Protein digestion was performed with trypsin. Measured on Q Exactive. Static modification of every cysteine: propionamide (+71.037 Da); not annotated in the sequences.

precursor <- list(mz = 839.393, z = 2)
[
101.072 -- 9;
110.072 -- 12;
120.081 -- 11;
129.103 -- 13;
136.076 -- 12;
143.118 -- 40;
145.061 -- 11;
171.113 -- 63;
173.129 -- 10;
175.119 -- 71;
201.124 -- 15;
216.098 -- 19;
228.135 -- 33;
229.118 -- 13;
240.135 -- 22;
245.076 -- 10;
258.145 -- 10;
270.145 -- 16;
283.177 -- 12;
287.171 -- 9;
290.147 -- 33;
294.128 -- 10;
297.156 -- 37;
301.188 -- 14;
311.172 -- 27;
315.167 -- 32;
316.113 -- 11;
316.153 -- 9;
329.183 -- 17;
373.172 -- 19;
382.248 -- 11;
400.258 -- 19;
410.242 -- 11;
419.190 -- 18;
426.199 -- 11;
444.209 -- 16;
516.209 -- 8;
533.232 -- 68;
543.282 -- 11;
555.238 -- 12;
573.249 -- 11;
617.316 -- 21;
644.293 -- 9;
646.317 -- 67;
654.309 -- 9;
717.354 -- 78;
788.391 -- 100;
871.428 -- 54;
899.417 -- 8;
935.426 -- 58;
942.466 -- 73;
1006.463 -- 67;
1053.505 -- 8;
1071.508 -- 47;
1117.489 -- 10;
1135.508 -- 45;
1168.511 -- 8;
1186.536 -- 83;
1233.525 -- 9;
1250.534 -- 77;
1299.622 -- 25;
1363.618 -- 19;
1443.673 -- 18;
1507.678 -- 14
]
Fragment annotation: 788.39 is y(7) | 1186.54 is y(11)-CH4SO | 717.35 is y(6) | 1250.53 is y(11) | 942.47 is y(9)-CH4SO | 175.12 is y(1) | 533.23 is y(4) | 646.32 is y(5) | 1006.46 is y(9) | 171.11 is b(2) | 935.43 is y(8) | 871.43 is y(8)-CH4SO | 1071.51 is y(10)-CH4SO | 1135.51 is y(10) | 143.12 is a(2) | 297.16 is b(4)-H2O | 290.15 is y(2) | 228.14 is b(3) | 315.17 is b(4) | 1299.62 is y(12)-CH4SO | 240.14 is internal GSL-H2O | 216.10 is internal AGS | 1363.62 is y(12) | 373.17 is internal GSLD | 419.19 is y(3) | 1443.67 is y(14)-CH4SO | 329.18 is internal AGSL | 201.12 is internal SL | 1507.68 is y(14) | 229.12 is internal LD | 316.11 is internal DEA | 145.06 is internal GS | 543.28 is b(6) | 410.24 is b(5)-H2O | 1117.49 is y(10)-H2O | 173.13 is internal SL-CO | 258.15 is internal GSL | 245.08 is internal DE | 654.31 is b(7)-H2O | 287.17 is a(4) | 316.15 is internal SLD | 516.21 is y(4)-NH3
Candidate peptides: {"VAGSLDEAM(ox)AALNEDR": 0.99}
PTMs: oxidation on M9 | Formula: C67H112N20O28S | Explained intensity: 84% | Backbone bonds with an ion: 14 of 15